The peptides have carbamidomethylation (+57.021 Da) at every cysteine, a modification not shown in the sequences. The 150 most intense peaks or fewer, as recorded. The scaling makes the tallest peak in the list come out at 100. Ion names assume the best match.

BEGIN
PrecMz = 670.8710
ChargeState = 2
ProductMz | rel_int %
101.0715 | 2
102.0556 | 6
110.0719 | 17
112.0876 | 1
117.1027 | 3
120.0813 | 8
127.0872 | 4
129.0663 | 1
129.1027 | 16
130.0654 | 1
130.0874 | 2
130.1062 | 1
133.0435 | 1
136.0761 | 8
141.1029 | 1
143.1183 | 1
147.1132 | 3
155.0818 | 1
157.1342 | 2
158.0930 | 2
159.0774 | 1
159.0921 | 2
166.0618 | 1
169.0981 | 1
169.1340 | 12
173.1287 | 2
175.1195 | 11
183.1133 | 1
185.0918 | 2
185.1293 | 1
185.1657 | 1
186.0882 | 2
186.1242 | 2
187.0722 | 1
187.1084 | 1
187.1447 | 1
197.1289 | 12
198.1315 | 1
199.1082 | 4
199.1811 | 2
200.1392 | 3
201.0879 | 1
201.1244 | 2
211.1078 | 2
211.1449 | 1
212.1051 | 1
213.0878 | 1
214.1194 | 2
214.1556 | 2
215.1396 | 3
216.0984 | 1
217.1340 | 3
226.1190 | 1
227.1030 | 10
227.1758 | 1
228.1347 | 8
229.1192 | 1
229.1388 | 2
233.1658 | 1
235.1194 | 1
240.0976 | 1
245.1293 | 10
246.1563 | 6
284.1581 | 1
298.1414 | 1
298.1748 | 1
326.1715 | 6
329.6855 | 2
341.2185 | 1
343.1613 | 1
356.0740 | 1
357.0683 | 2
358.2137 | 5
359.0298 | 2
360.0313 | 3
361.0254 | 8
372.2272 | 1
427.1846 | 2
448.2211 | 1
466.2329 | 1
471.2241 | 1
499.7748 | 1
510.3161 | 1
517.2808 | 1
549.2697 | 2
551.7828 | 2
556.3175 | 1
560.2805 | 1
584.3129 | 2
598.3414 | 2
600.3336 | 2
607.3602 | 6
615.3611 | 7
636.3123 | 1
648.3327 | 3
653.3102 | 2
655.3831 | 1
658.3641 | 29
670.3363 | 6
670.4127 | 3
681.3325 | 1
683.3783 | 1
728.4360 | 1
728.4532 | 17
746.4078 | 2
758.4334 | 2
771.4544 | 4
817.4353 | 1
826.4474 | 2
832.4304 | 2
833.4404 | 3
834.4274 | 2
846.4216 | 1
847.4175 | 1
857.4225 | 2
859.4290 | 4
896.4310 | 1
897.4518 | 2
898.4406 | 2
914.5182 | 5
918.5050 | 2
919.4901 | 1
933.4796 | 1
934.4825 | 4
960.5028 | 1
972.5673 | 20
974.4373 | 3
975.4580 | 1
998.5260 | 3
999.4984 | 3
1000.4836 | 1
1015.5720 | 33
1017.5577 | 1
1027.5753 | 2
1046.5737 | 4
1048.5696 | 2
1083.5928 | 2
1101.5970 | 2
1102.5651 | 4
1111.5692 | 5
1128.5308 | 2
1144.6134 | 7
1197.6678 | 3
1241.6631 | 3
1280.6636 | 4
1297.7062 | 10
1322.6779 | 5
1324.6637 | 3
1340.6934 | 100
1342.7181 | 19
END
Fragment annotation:
y1 +R: 175.12
y2 +A: 246.16
y6: 658.36
y6++: 329.69
y7 +I: 771.45
y9 +PF: 1015.57
y10 +E: 1144.61
y11 +P: 1241.66
b2 +VP: 197.13
b3 +E: 326.17
b6 +PFI: 683.38
y1-NH3: 158.09
y9-NH3++: 499.77
a2: 169.13
a3: 298.17
a6: 655.38
int. SGA: 216.10
int. PFI: 358.21
int. PEPF: 471.22
int. PEPFI: 584.31
immonium E: 102.06
immonium R-NH3: 112.09
immonium F: 120.08
b2 M+1: 198.13
Match: VPEPFIPK[Carbamyl]SGAR, probability 0.90
Modifications: carbamylation on K8; Formula: C61H97N17O17; Matched intensity: 25%; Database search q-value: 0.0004; Precursor neutral mass: 1339.727 Da; Stretches of unproven order: P4-F5, P7-G10

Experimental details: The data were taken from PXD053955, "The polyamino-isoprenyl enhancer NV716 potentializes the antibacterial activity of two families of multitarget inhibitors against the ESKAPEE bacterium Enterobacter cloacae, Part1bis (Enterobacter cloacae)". Organism(s): Enterobacter cloacae. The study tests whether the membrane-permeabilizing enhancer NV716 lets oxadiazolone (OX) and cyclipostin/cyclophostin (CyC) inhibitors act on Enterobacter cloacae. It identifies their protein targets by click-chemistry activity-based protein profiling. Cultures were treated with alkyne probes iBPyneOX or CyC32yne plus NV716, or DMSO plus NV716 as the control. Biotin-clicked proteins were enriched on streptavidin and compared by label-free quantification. Sample conditions: strain: ATCC 23355; material: cell lysate; extract: streptavidin enrichment of click-labelled proteins. Proteins were digested with trypsin. Spectrometer: Q Exactive Plus. Peaks come from MaxQuant's processed lists, in which most multiply charged fragments are given as 1+.